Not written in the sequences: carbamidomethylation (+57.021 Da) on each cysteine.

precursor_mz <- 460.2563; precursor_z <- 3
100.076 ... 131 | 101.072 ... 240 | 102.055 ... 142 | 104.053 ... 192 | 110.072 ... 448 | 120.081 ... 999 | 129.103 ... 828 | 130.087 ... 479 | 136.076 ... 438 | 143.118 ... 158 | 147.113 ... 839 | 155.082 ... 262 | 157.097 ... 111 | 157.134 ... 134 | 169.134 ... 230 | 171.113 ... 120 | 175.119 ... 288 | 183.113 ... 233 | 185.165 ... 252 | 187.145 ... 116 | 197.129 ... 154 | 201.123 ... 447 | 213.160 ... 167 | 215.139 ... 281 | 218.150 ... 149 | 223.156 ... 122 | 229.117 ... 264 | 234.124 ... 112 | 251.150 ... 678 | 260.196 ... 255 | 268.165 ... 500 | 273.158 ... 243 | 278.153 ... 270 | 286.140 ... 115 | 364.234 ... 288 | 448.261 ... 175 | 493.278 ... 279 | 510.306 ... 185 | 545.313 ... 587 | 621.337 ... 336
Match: LHLEQVNPGLMK 99%
Mods: none
Mass error: +2.3 ppm
Cleavages seen: 8 of 11
Protein match: glutamate synthase (NADH) (CELE_W07E11.1, K8F7V7)
Order not fixed by the main ion series: L1-H2, V6-N7, G9-L10
Ion assignments: imm Q 101.072, imm E 102.055, imm M 104.053, imm H 110.072, y(1)-18 129.103, y(1)-17 130.087, int GL-28 143.118, y(1) 147.113, int PG 155.082, int GL 171.113, a(2) 223.156, b(2) 251.150, int PGL 268.165, y(5)(2+) 273.158, y(2) 278.153, b(3) 364.234, y(4) 448.261, b(4) 493.278, y(5) 545.313, b(5) 621.337

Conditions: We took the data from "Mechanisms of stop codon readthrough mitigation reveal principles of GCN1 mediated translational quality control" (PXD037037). Species in the dataset: Caenorhabditis elegans and Homo sapiens. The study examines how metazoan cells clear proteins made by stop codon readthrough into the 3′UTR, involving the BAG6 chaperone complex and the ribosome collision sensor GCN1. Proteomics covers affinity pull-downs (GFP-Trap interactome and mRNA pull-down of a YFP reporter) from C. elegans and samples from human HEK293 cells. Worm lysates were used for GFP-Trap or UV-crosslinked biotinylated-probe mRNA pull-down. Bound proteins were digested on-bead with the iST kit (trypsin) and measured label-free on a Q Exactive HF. enzyme=trypsin. Measured on Q Exactive HF (HCD).